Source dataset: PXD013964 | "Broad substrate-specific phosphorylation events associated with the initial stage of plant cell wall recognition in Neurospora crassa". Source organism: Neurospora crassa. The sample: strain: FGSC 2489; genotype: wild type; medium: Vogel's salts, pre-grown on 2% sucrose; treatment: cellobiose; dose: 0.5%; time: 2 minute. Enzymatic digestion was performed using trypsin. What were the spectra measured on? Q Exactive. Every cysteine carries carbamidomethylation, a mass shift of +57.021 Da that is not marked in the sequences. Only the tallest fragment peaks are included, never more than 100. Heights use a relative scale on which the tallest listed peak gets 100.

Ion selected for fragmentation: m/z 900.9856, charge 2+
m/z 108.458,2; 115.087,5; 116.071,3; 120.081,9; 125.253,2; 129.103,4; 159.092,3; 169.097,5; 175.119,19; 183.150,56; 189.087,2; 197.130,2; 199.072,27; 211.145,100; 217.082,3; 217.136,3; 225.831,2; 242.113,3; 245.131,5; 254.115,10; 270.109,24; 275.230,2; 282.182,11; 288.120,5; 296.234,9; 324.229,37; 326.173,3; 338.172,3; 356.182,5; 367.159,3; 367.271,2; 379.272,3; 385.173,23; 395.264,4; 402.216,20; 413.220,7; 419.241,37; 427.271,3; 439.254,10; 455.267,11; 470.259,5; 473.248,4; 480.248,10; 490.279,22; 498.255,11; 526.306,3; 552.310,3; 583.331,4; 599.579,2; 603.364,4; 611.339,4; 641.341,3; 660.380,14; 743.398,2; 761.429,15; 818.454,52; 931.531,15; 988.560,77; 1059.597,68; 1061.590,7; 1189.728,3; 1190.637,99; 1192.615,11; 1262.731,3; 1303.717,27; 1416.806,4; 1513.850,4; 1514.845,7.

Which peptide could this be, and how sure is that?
{"DTAPLIMAGLGTGLAPFR": "confident, 99%"}

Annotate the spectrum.
120.081 Imm-F
169.097 AP internal
175.119 y1
183.150 PL-CO internal
189.087 a2
199.072 b2-H2O
211.145 PL internal
217.082 b2
217.136 IM-CO internal
245.131 IM internal
270.109 b3-H2O
282.182 APL internal
288.120 b3
324.229 PLI internal
367.159 b4-H2O
385.173 b4
395.264 APLI internal
402.216 y3-NH3
419.241 y3
455.267 PLIM internal
470.259 a5
473.248 y4-NH3
480.248 b5-H2O
490.279 y4
498.255 b5
526.306 PLIMA internal
583.331 PLIMAG internal
603.364 y5
611.339 b6
660.380 y6
761.429 y7
818.454 y8
931.531 y9
988.560 y10
1059.597 y11
1190.637 y12
1303.717 y13
1416.806 y14
1513.850 y15

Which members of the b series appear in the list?
b2, b3, b4, b5 and b6.

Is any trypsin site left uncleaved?
Zero.

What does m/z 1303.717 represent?
Peak at m/z 1303.717, assigned y13: the last 13 residues (IMAGLGTGLAPFR), charge 1+.

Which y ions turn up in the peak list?
y1, y3, y4, y5, y6, y7, y8, y9, y10, y11, y12, y13, y14 and y15.